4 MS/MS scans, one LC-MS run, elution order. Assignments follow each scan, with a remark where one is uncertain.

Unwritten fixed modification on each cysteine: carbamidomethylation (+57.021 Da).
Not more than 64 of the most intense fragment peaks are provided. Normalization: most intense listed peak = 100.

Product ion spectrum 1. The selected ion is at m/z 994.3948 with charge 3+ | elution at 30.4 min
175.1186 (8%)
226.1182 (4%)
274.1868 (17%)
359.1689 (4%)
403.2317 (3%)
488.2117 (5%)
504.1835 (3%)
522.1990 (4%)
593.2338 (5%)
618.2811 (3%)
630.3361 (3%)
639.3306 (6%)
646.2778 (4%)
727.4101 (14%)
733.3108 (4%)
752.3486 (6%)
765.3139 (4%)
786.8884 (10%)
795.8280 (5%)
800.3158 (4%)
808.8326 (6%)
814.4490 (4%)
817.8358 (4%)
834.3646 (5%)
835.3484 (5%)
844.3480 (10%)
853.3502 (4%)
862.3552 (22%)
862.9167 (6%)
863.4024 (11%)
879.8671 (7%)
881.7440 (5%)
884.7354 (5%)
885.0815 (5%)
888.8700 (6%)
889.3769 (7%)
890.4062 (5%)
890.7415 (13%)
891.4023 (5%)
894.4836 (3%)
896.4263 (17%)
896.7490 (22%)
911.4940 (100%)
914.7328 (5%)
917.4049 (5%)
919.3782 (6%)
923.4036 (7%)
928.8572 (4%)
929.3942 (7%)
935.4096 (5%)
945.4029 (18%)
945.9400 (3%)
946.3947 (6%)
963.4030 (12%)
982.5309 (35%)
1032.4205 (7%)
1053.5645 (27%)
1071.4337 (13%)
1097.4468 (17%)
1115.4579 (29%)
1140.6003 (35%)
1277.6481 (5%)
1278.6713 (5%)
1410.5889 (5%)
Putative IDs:
  SRDESASETS(+79.97)T(+79.97)PS(+79.97)EHSAAPSPQVEVR [fairly high, 90%]
  SRDESASET(+79.97)ST(+79.97)PS(+79.97)EHSAAPSPQVEVR [very low, 5%]
Explained peaks, taking the likeliest candidate:
175.1186 (8%) [y1]
226.1182 (4%) [internal PQ]
274.1868 (17%) [y2]
359.1689 (4%) [b3]
403.2317 (3%) [y3]
488.2117 (5%) [b4]
504.1835 (3%) [unassigned]
522.1990 (4%) [unassigned]
593.2338 (5%) [unassigned]
618.2811 (3%) [a6]
630.3361 (3%) [y12-H2O²⁺]
639.3306 (6%) [y12²⁺]
646.2778 (4%) [b6]
727.4101 (14%) [y6]
733.3108 (4%) [b7]
752.3486 (6%) [unassigned]
765.3139 (4%) [unassigned]
786.8884 (10%) [y15-H3PO4²⁺]
795.8280 (5%) [unassigned]
800.3158 (4%) [unassigned]
808.8326 (6%) [unassigned]
814.4490 (4%) [y7]
817.8358 (4%) [unassigned]
834.3646 (5%) [unassigned]
835.3484 (5%) [unassigned]
844.3480 (10%) [b8-H2O]
853.3502 (4%) [unassigned]
862.3552 (22%) [b8]
862.9167 (6%) [unassigned]
863.4024 (11%) [unassigned]
879.8671 (7%) [unassigned]
881.7440 (5%) [unassigned]
884.7354 (5%) [unassigned]
885.0815 (5%) [unassigned]
888.8700 (6%) [unassigned]
889.3769 (7%) [unassigned]
890.4062 (5%) [unassigned]
890.7415 (13%) [unassigned]
891.4023 (5%) [unassigned]
894.4836 (3%) [unassigned]
896.4263 (17%) [unassigned]
896.7490 (22%) [unassigned]
911.4940 (100%) [y8]
914.7328 (5%) [unassigned]
917.4049 (5%) [unassigned]
919.3782 (6%) [unassigned]
923.4036 (7%) [unassigned]
928.8572 (4%) [unassigned]
929.3942 (7%) [unassigned]
935.4096 (5%) [a9]
945.4029 (18%) [b9-H2O]
945.9400 (3%) [unassigned]
946.3947 (6%) [unassigned]
963.4030 (12%) [b9]
982.5309 (35%) [y9]
1032.4205 (7%) [b10-H3PO4]
1053.5645 (27%) [y10]
1071.4337 (13%) [unassigned]
1097.4468 (17%) [unassigned]
1115.4579 (29%) [unassigned]
1140.6003 (35%) [y11]
1277.6481 (5%) [y12]
1278.6713 (5%) [unassigned]
1410.5889 (5%) [unassigned]

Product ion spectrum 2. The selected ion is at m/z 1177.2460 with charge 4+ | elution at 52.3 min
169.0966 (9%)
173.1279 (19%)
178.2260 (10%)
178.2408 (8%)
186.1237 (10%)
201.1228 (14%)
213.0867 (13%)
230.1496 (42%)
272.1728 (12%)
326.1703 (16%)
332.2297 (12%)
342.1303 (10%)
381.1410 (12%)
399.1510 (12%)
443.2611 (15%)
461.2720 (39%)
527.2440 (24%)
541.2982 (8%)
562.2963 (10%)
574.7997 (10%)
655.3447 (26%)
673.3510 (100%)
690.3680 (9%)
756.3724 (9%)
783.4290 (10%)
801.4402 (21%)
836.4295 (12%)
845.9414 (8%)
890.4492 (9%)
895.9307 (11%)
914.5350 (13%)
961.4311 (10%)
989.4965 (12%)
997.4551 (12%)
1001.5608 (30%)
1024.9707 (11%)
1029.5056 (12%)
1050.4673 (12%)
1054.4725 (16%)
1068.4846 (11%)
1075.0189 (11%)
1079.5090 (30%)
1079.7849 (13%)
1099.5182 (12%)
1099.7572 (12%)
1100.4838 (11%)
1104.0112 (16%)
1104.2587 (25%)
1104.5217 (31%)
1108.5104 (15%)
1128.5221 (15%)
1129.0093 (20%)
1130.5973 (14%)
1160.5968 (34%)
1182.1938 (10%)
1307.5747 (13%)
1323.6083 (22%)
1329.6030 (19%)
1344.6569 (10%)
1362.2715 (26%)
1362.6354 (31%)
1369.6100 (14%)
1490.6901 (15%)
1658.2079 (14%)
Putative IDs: unknown

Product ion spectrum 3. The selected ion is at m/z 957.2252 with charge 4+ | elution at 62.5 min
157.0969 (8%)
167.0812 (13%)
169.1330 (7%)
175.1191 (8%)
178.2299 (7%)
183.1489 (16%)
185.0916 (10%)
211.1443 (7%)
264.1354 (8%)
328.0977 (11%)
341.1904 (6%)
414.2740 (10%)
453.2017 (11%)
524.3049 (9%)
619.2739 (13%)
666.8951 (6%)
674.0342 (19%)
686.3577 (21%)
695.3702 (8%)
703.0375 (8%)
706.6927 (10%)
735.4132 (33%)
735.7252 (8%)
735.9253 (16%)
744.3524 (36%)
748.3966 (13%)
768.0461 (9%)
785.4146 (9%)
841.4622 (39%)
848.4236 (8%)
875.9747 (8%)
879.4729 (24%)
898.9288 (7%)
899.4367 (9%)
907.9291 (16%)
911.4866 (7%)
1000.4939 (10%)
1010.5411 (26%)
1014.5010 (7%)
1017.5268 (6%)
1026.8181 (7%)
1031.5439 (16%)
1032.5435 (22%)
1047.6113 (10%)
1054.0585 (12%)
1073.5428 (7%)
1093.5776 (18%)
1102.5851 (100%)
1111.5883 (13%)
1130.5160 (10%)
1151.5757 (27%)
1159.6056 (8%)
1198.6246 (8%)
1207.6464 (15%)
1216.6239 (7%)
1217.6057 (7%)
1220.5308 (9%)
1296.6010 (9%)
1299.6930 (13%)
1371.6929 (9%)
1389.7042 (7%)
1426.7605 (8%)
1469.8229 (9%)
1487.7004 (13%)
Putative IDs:
  IAKTPS(+79.97)PPEEPSPLPS(+79.97)PTASPNHTLAPASPAPVRPR isolated at M+1 [low, 40%]
  IAKTPS(+79.97)PPEEPSPLPSPTAS(+79.97)PNHTLAPASPAPVRPR isolated at M+1 [very low, 30%]
  anything else [very low, 30%]
Explained peaks, taking the likeliest candidate:
157.0969 (8%) [unassigned]
167.0812 (13%) [unassigned]
169.1330 (7%) [unassigned]
175.1191 (8%) [y1]
178.2299 (7%) [unassigned]
183.1489 (16%) [unassigned]
185.0916 (10%) [unassigned]
211.1443 (7%) [unassigned]
264.1354 (8%) [unassigned]
328.0977 (11%) [unassigned]
341.1904 (6%) [unassigned]
414.2740 (10%) [b4]
453.2017 (11%) [internal PPEE]
524.3049 (9%) [y10²⁺]
619.2739 (13%) [unassigned]
666.8951 (6%) [y13²⁺]
674.0342 (19%) [unassigned]
686.3577 (21%) [unassigned]
695.3702 (8%) [unassigned]
703.0375 (8%) [unassigned]
706.6927 (10%) [unassigned]
735.4132 (33%) [y14²⁺]
735.7252 (8%) [unassigned]
735.9253 (16%) [unassigned]
744.3524 (36%) [unassigned]
748.3966 (13%) [unassigned]
768.0461 (9%) [unassigned]
785.4146 (9%) [unassigned]
841.4622 (39%) [unassigned]
848.4236 (8%) [unassigned]
875.9747 (8%) [y17-NH3²⁺]
879.4729 (24%) [unassigned]
898.9288 (7%) [unassigned]
899.4367 (9%) [unassigned]
907.9291 (16%) [unassigned]
911.4866 (7%) [y18-NH3²⁺]
1000.4939 (10%) [unassigned]
1010.5411 (26%) [y20-NH3²⁺]
1014.5010 (7%) [unassigned]
1017.5268 (6%) [y29³⁺]
1026.8181 (7%) [unassigned]
1031.5439 (16%) [unassigned]
1032.5435 (22%) [b10-H3PO4]
1047.6113 (10%) [y10]
1054.0585 (12%) [unassigned]
1073.5428 (7%) [unassigned]
1093.5776 (18%) [unassigned]
1102.5851 (100%) [unassigned]
1111.5883 (13%) [unassigned]
1130.5160 (10%) [b10]
1151.5757 (27%) [unassigned]
1159.6056 (8%) [unassigned]
1198.6246 (8%) [y23-H2O²⁺]
1207.6464 (15%) [unassigned]
1216.6239 (7%) [b12-H3PO4]
1217.6057 (7%) [b35³⁺]
1220.5308 (9%) [unassigned]
1296.6010 (9%) [b12-H2O]
1299.6930 (13%) [unassigned]
1371.6929 (9%) [unassigned]
1389.7042 (7%) [unassigned]
1426.7605 (8%) [b14-H3PO4]
1469.8229 (9%) [y14]
1487.7004 (13%) [unassigned]

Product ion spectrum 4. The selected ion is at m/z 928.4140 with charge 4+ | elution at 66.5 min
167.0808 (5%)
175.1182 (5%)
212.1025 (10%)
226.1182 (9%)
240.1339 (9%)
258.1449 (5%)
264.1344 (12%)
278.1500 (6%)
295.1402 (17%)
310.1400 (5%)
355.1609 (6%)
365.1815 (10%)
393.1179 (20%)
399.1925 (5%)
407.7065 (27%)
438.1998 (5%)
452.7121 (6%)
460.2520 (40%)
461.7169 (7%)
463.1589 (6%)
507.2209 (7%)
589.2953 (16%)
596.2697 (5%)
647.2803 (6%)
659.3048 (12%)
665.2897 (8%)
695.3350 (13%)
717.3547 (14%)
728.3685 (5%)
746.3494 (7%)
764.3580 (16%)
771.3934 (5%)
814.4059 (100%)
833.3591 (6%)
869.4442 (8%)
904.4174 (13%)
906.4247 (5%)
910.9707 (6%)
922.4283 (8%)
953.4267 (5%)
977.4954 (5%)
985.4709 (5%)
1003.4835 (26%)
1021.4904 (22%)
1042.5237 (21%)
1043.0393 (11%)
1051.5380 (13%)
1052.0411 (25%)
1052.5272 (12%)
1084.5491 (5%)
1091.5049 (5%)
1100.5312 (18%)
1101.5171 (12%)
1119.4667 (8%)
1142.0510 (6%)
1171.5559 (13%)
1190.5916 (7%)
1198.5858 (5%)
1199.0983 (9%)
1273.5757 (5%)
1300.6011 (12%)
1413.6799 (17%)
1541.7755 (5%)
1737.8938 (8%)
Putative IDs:
  EKS(+79.97)PPDQSAVPNT(+79.97)PPST(+79.97)PVKLEEDLPQEPTSR [medium, 70%]
  EKSPPDQS(+79.97)AVPNT(+79.97)PPST(+79.97)PVKLEEDLPQEPTSR [very low, 20%]
Explained peaks, taking the likeliest candidate:
167.0808 (5%) [unassigned]
175.1182 (5%) [y1]
212.1025 (10%) [internal PN]
226.1182 (9%) [internal PQ]
240.1339 (9%) [b2-H2O]
258.1449 (5%) [b2]
264.1344 (12%) [unassigned]
278.1500 (6%) [unassigned]
295.1402 (17%) [unassigned]
310.1400 (5%) [internal PPD]
355.1609 (6%) [internal PQE]
365.1815 (10%) [unassigned]
393.1179 (20%) [internal PNT(+79.97)]
399.1925 (5%) [y7-NH3²⁺]
407.7065 (27%) [y7²⁺]
438.1998 (5%) [internal PPDQ]
452.7121 (6%) [unassigned]
460.2520 (40%) [y4]
461.7169 (7%) [b9-H3PO4²⁺]
463.1589 (6%) [internal T(+79.97)PPS]
507.2209 (7%) [unassigned]
589.2953 (16%) [y5]
596.2697 (5%) [internal PPDQSA]
647.2803 (6%) [unassigned]
659.3048 (12%) [unassigned]
665.2897 (8%) [unassigned]
695.3350 (13%) [unassigned]
717.3547 (14%) [y6]
728.3685 (5%) [unassigned]
746.3494 (7%) [unassigned]
764.3580 (16%) [b7-H3PO4]
771.3934 (5%) [y13²⁺]
814.4059 (100%) [y7]
833.3591 (6%) [unassigned]
869.4442 (8%) [y15²⁺]
904.4174 (13%) [unassigned]
906.4247 (5%) [unassigned]
910.9707 (6%) [y16-H3PO4²⁺]
922.4283 (8%) [b9-H3PO4]
953.4267 (5%) [unassigned]
977.4954 (5%) [unassigned]
985.4709 (5%) [unassigned]
1003.4835 (26%) [y17²⁺]
1021.4904 (22%) [b10-H3PO4]
1042.5237 (21%) [y9]
1043.0393 (11%) [unassigned]
1051.5380 (13%) [y19-H3PO4²⁺]
1052.0411 (25%) [y19-H3PO4²⁺+i]
1052.5272 (12%) [unassigned]
1084.5491 (5%) [unassigned]
1091.5049 (5%) [unassigned]
1100.5312 (18%) [y19²⁺]
1101.5171 (12%) [unassigned]
1119.4667 (8%) [b10]
1142.0510 (6%) [y20-H3PO4²⁺]
1171.5559 (13%) [y10]
1190.5916 (7%) [unassigned]
1198.5858 (5%) [unassigned]
1199.0983 (9%) [unassigned]
1273.5757 (5%) [unassigned]
1300.6011 (12%) [y11]
1413.6799 (17%) [y12]
1541.7755 (5%) [y13]
1737.8938 (8%) [y15]

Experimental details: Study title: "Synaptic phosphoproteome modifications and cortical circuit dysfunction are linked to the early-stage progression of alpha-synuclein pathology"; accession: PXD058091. The sample derives from Mus musculus. Experimental condition: strain: C57; material: sensorimotor cortex homogenate; treatment: alpha-synuclein preformed fibrils; time: 3 months post-injection; extract: phosphopeptide enrichment (PolyMAC). Digest: trypsin. Instrument used: Orbitrap Fusion Lumos. Fragmentation used: HCD.